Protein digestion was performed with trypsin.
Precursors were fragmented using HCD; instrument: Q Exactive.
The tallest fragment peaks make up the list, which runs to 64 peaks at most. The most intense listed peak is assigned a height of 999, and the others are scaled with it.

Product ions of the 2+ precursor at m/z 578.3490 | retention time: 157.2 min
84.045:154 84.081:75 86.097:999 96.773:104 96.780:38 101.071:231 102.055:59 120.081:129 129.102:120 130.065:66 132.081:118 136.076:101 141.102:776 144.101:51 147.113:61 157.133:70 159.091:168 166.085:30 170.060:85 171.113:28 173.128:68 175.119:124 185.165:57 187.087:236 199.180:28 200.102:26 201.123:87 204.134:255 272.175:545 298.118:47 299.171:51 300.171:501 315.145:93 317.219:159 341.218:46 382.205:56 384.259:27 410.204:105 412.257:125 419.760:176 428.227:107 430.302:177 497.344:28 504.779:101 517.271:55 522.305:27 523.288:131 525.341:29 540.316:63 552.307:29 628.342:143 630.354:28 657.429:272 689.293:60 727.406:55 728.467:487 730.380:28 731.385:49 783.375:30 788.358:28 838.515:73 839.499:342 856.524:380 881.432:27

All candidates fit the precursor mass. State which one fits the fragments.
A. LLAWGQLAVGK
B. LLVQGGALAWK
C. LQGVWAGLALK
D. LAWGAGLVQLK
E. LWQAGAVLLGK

LWQAGAVLLGK, labeled E. b and y ions with a match: 2 for A, 1 for B, 2 for C, 4 for D and 9 for E.

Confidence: confident
Peak assignments:
ion	m/z
immonium Q-NH3	84.045
immonium K-NH3	84.081
immonium L/I	86.097
immonium Q	101.071
y1-H2O	129.102
y1	147.113
immonium W	159.091
int. AV	171.113
int. QA	200.102
y2	204.134
a2	272.175
int. AGAV	299.171
b2	300.171
int. WQ	315.145
y3	317.219
int. GAVL	341.218
b3	428.227
y4	430.302
y7	657.429
y8	728.467
y9	856.524